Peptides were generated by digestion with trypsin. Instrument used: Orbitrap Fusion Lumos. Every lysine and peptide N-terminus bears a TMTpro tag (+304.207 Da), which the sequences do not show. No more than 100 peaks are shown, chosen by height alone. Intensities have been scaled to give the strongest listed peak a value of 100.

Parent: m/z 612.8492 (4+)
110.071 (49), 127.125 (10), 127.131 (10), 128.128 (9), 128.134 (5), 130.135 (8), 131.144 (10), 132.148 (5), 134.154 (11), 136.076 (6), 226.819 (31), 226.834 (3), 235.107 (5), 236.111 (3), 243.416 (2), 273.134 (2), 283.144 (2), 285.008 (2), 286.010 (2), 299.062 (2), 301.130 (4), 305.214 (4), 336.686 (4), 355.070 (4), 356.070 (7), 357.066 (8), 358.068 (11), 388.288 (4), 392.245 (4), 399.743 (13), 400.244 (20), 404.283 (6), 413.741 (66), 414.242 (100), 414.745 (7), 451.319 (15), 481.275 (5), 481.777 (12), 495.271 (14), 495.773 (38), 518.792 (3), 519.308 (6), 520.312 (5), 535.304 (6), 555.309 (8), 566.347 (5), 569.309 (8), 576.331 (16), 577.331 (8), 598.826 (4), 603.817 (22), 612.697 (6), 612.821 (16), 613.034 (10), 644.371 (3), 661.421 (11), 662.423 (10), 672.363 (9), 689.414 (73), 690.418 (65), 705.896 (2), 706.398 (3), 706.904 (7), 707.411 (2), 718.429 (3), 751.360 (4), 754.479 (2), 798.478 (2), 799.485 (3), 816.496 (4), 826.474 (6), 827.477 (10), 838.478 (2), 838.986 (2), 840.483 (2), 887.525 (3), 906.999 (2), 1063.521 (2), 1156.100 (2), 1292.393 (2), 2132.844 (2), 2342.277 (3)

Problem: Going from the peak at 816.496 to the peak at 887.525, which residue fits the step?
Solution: The observed gap, 71.029, agrees with the residue mass of alanine (A), 71.037.

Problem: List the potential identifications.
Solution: TEHPGPLPETVVAHLDK
Certainty: 0.99

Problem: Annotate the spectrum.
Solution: 451.319 y1, 566.347 y2, 816.496 y4, 887.525 y5, 706.904 y10^2, 840.483 y13^2, 535.304 b2, 672.363 b3, 336.686 b3^2, 518.792 b7^2, 661.421 y3-H2O, 798.478 y4-H2O, 399.743 y4-H2O^2, 644.371 a3, 110.071 imm H, 305.214 cleaved tag, 127.125 reporter, 127.131 reporter, 128.128 reporter, 128.134 reporter, 130.135 reporter, 131.144 reporter, 132.148 reporter, 134.154 reporter, 707.411 y10^2 iso1

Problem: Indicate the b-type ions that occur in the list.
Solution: b2, b3 and b7.

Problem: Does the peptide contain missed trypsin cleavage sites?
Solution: It has none.